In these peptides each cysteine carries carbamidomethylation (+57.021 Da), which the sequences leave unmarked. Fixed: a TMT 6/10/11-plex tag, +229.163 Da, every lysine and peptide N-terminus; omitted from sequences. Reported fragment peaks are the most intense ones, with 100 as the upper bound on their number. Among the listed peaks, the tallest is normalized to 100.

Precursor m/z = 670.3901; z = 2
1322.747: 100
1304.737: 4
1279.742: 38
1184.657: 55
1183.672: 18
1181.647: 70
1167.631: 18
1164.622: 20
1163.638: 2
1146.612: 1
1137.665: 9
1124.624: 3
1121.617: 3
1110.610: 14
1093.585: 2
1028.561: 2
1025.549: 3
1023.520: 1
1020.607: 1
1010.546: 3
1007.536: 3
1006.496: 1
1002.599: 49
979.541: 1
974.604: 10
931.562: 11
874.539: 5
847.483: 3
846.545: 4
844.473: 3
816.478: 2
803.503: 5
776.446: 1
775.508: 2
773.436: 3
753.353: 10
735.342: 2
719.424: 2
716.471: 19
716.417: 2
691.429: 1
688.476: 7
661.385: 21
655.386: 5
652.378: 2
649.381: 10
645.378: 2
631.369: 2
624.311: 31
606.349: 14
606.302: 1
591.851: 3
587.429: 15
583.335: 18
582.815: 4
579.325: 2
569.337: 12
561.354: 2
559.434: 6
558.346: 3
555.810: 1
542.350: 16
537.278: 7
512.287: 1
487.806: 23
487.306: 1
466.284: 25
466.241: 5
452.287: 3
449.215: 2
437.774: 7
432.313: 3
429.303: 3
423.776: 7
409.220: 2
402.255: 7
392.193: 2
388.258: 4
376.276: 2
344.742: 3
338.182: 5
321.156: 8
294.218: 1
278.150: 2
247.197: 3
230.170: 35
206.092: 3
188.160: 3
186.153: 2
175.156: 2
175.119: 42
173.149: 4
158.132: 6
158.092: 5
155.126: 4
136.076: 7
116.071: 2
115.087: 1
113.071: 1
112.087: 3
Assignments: 175.119 is y1 +R | 338.182 is y2 +Y | 409.220 is y3 +A | 466.241 is y4 +G | 537.278 is y5 +A | 624.311 is y6 +S | 753.353 is y7 +E | 587.429 is b1 +K | 716.471 is b2 +E | 803.503 is b3 +S | 874.539 is b4 +A | 437.774 is b4++ | 931.562 is b5 +G | 466.284 is b5++ | 1002.599 is b6 +A | 583.335 is b7++ +Y | 158.092 is y1-NH3 | 321.156 is y2-NH3 | 392.193 is y3-NH3 | 449.215 is y4-NH3 | 606.302 is y6-H2O | 735.342 is y7-H2O | 559.434 is a1 | 688.476 is a2 | 775.508 is a3 | 846.545 is a4 | 974.604 is a6 | 661.385 is p-H2O++ | 112.087 is Imm-R-NH3 | 136.076 is Imm-Y | 230.170 is cleaved tag
Rank 1: KESAGAYR
Probability: 99%
Modified residues: only the fixed ones; Molecular formula: C53[13C]8H100N14[15N]2O17; Precursor error: -0.4 ppm; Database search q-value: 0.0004; Order not shown by the fragments: none

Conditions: Protease for the digest: trypsin. Tandem mass spectra were obtained on Orbitrap Fusion Lumos.